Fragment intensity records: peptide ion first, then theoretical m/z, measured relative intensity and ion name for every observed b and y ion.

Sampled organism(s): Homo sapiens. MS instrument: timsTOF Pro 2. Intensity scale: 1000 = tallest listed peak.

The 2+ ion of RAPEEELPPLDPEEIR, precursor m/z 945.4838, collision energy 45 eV
```text
288.203 [774] y2
417.246 [515] y3
454.241 [913] b4
546.288 [376] y4
643.341 [1000] y5
825.410 [382] b7
922.463 [994] b8
1065.557 [364] y9
1247.627 [584] b11
```

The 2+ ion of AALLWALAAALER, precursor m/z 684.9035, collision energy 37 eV
```text
256.166 [319] b3
369.250 [34] b4
417.246 [487] y3
488.283 [281] y4
555.329 [441] b5
559.320 [259] y5
626.366 [342] b6
630.357 [547] y6
739.450 [281] b7
743.441 [604] y7
814.478 [1000] y8
881.524 [228] b9
1000.557 [768] y9
1113.641 [179] y10
1226.726 [342] y11
```

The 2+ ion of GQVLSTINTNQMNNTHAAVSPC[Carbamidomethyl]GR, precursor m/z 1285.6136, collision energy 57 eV
```text
398.240 [711] b4
489.224 [405] y4
576.256 [436] y5
675.324 [282] y6
699.404 [577] b7
817.398 [577] y8
954.457 [613] y9
1055.505 [503] y10
1169.548 [251] y11
1283.591 [583] y12
1287.636 [1000] b12
```

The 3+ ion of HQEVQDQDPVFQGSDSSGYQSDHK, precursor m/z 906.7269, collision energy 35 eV
```text
284.172 [1000] y2
486.231 [634] y4
539.233 [733] b9 2+
622.294 [740] b5
737.321 [542] b6
771.826 [954] y14 2+
798.358 [542] b14 2+
834.374 [473] y7
865.380 [565] b7
980.407 [748] b8
1116.975 [649] b20 2+
1176.528 [443] b10
1210.497 [420] y11
1267.519 [534] y12
1395.577 [336] y13
```